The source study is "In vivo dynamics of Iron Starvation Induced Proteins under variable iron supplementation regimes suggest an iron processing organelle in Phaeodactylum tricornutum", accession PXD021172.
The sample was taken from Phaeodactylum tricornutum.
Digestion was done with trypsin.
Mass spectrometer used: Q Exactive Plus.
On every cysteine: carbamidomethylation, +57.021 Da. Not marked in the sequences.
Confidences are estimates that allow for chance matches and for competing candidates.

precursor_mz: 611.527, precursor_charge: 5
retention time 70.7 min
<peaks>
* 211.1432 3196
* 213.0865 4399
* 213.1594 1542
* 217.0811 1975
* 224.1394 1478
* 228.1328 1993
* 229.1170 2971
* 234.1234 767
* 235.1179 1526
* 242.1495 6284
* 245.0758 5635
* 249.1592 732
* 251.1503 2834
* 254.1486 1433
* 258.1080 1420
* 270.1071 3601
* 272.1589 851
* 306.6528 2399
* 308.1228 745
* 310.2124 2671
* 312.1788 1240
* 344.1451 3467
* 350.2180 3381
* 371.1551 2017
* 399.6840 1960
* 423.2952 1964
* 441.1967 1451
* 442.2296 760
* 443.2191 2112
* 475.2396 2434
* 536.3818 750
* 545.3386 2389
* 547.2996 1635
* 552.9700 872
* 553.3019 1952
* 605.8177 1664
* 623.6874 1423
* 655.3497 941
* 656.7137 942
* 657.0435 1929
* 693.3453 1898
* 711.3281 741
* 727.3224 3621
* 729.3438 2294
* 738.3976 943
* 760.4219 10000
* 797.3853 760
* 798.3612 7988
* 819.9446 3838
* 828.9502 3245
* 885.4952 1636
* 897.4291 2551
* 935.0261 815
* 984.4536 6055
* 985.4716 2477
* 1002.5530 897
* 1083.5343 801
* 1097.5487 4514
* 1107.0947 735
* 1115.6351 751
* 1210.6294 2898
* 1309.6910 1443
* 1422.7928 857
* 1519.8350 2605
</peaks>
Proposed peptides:
* ALSSTGPDIDEVVIHPLVLLSVADHYHR - 0.99
Modifications: none; Theoretical neutral mass: 3052.5982 Da; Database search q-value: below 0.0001; From protein: MPN domain-containing protein (PTTT1_LOCUS801, A0A8J9SWY6); Observed mass: 3052.599 Da
Peak identities: 211.14 [int. PL]; 213.09 [int. PD]; 213.16 [int. VI]; 217.08 [int. DE-28]; 229.12 [int. DI]; 235.12 [int. HP]; 245.08 [int. DE]; 251.15 [int. IH]; 254.15 [b3-18]; 270.11 [int. GPD]; 272.16 [b3]; 306.65 [y4^2]; 310.21 [int. PLV]; 312.18 [y2]; 344.15 [int. DID]; 350.22 [int. VIH]; 371.16 [int. TGPD]; 399.68 [y6^2]; 423.30 [int. PLVL]; 441.20 [int. PDID]; 442.23 [b5-18]; 475.24 [y3]; 536.38 [int. PLVLL]; 552.97 [y14^3]; 605.82 [y10^2]; 623.69 [y16^3]; 655.35 [y11^2]; 656.71 [y17^3]; 657.04 [y17^3 13C]; 711.33 [b8-18]; 727.32 [y5]; 729.34 [b8]; 760.42 [y13^2]; 798.36 [y6]; 819.94 [y14-18^2]; 828.95 [y14^2]; 885.50 [y15^2]; 897.43 [y7]; 935.03 [y16^2]; 984.45 [y8]; 1097.55 [y9]; 1210.63 [y10]; 1309.69 [y11]; 1422.79 [y12]; 1519.84 [y13]